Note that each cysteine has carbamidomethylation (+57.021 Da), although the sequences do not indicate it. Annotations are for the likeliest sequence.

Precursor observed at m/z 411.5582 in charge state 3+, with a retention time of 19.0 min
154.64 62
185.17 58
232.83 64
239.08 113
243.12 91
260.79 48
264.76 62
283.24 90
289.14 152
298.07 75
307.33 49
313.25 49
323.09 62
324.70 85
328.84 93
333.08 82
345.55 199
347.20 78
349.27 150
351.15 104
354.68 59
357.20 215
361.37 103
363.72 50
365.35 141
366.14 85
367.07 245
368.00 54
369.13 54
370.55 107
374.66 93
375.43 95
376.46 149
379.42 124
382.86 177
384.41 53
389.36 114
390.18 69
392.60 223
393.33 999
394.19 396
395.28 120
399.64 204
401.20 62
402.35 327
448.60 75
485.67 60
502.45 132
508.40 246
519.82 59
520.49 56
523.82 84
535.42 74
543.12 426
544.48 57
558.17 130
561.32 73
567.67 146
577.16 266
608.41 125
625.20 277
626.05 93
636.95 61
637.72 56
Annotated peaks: 289.14 = y5^2, 328.84 = b6^2, 357.20 = b7^2, 543.12 = b5, 577.16 = y5
Candidate: KVDTVLGPEM[Oxidation]K
Confidence: 85%
Theoretical neutral mass: 1231.6482 Da
Backbone bonds with an ion: 3 of 10
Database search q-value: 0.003
Measured neutral mass: 1231.653 Da

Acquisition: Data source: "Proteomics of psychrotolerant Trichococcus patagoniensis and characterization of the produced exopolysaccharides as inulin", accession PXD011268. The sample was sourced from Trichococcus patagoniensis. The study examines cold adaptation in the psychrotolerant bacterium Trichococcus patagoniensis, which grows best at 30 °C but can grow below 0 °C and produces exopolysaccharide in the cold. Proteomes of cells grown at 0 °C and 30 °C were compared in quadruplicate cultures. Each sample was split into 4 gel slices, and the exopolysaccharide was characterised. Experimental condition: strain: DSM 18806T; material: cells; treatment: growth at 30 °C; extract: French press lysate, in-gel tryptic digest; fraction: gel slice d. The peptides result from digestion with trypsin. Fragmentation was carried out by CID, with LTQ Orbitrap as the instrument. Fragments were measured at unit resolution, so match them within 0.5 m/z.